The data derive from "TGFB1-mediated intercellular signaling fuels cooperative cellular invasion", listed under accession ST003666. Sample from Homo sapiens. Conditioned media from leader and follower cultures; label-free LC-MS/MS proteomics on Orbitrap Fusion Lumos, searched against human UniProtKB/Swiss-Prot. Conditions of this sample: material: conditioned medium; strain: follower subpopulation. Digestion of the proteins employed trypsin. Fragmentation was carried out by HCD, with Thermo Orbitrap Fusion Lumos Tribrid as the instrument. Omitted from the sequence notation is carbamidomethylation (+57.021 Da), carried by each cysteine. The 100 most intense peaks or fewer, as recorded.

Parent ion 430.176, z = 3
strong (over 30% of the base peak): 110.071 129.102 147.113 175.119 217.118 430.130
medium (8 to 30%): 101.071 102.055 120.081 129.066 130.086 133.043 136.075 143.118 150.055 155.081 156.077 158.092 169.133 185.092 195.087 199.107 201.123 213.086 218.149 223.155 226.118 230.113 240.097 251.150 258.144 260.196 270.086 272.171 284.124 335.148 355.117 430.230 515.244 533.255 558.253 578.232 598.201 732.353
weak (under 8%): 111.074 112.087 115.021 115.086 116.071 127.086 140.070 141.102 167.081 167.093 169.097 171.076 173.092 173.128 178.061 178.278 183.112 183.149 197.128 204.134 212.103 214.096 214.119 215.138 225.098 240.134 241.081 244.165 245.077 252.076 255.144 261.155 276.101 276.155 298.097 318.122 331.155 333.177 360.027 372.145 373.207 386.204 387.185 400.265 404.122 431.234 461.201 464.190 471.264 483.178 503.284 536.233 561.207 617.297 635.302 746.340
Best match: GHCQDINECR, confident, 99%
Mods: only the fixed ones
Formula: C48H77N19O19S2
Calculated monoisotopic mass: 1287.5085 Da
Matched intensity: 28%
Bonds covered: 8 of 9
Taxon: Homo sapiens
Observed mass: 1287.506 Da
Order not fixed by the main ion series: G1-H2
Peaks accounted for: 175.119 y1 | 335.148 y2 | 464.190 y3 | 578.232 y4 | 195.087 b2 | 355.117 b3 | 178.061 b3^2 | 483.178 b4 | 598.201 b5 | 158.092 y1-17 | 318.122 y2-17 | 561.207 y4-17 | 167.093 a2 | 404.122 internal-CQD | 101.071 imm. Q | 102.055 imm. E | 110.071 imm. H | 112.087 imm. R-17 | 133.043 imm. C(cam) | 111.074 imm. H isotope